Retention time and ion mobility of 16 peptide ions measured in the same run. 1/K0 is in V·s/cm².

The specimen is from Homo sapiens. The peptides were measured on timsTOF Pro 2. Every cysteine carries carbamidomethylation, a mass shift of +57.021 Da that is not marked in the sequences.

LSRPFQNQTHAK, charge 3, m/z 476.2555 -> 1/K0 0.763, RT 8.0 min
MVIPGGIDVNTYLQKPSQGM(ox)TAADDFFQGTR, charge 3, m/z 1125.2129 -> 1/K0 1.064, RT 74.0 min
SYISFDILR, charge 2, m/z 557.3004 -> 1/K0 0.860, RT 65.1 min
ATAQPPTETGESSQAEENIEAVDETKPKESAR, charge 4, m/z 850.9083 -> 1/K0 0.984, RT 34.8 min
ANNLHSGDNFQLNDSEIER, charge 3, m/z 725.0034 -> 1/K0 0.845, RT 38.0 min
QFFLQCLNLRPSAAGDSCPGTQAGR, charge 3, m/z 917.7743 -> 1/K0 0.958, RT 81.0 min
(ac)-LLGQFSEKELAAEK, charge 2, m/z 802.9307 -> 1/K0 1.040, RT 52.9 min
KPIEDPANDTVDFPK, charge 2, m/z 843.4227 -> 1/K0 1.031, RT 38.1 min
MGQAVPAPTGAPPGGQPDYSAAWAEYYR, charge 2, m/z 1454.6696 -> 1/K0 1.316, RT 62.7 min
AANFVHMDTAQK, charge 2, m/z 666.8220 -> 1/K0 0.926, RT 19.1 min
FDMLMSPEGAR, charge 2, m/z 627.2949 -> 1/K0 0.891, RT 49.7 min
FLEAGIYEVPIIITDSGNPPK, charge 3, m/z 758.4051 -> 1/K0 0.986, RT 83.1 min
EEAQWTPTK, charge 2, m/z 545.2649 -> 1/K0 0.828, RT 17.5 min
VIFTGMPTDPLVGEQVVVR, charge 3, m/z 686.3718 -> 1/K0 0.911, RT 74.5 min
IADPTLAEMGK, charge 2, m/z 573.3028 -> 1/K0 0.857, RT 36.8 min
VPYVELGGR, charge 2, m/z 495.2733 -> 1/K0 0.797, RT 37.0 min